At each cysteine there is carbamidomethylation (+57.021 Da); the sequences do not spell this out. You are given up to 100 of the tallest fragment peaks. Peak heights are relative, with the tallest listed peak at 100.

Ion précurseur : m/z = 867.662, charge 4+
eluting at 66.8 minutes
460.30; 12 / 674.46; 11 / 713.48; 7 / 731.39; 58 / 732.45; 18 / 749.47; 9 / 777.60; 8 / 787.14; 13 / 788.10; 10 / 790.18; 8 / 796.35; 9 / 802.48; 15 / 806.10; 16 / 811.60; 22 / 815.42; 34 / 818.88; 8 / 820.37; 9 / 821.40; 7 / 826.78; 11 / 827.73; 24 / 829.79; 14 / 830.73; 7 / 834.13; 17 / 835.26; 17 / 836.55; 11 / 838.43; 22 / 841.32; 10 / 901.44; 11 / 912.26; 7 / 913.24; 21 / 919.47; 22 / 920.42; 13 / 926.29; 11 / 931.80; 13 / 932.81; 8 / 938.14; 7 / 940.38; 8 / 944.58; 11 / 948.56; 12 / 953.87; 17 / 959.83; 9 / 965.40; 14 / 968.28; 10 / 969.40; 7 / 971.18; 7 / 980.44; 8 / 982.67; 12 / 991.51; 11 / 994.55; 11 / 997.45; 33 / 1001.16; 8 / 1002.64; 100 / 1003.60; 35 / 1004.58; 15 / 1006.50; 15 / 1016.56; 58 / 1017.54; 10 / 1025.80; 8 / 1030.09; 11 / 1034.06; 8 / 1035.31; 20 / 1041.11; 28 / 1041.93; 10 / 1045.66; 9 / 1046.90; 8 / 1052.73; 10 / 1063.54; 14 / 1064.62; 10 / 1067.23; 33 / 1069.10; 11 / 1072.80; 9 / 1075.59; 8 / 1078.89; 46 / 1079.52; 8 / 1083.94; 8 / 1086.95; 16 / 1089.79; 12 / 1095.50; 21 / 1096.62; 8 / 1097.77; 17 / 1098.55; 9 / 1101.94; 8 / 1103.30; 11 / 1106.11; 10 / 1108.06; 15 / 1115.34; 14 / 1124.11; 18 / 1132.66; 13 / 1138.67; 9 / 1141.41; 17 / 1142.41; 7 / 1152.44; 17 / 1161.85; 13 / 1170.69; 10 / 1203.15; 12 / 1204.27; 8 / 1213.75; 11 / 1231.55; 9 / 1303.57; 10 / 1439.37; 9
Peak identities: 460.30 = y4; 674.46 = y6; 731.39 = y7; 732.45 = y7 13C; 777.60 = b13++; 820.37 = b7; 834.13 = b14++; 901.44 = y19++ or y9-H2O; 919.47 = y9; 920.42 = y9 13C; 980.44 = b8; 1006.50 = y10; 1063.54 = y11; 1064.62 = y11 13C; 1067.23 = b18++; 1075.59 = b9-H2O; 1078.89 = b31+++; 1095.50 = b19++ or y22++; 1124.11 = b20++ or y23++; 1152.44 = b21++; 1203.15 = b22++; 1231.55 = b23++; 1303.57 = b25++
Match: KEAESCDCLQGFQLT(+27.99)HSLGGGTGSGMGTLLISK
Assignment confidence: unlikely, 35%
Close rivals: KEAESCDCLQGFQLTHS(+27.99)LGGGTGSGMGTLLISK - unlikely, 30%; KEAESCDCLQGFQLTHSLGGGT(+27.99)GSGMGTLLISK - unlikely, 15%
The fragments leave the site open.

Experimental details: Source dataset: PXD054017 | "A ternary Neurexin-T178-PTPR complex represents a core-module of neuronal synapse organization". Organisms in this study: Mus musculus and Rattus norvegicus. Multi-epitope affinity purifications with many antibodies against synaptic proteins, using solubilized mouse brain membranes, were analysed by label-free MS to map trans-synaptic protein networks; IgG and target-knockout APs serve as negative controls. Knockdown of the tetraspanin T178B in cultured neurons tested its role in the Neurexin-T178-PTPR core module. Recorded for this sample: material: brain membrane fraction; treatment: affinity purification with anti-NRX3; method: Orbitrap Elite, CID top10. Protein digestion was performed with trypsin. Fragments were measured at unit resolution, so match them within 0.5 m/z.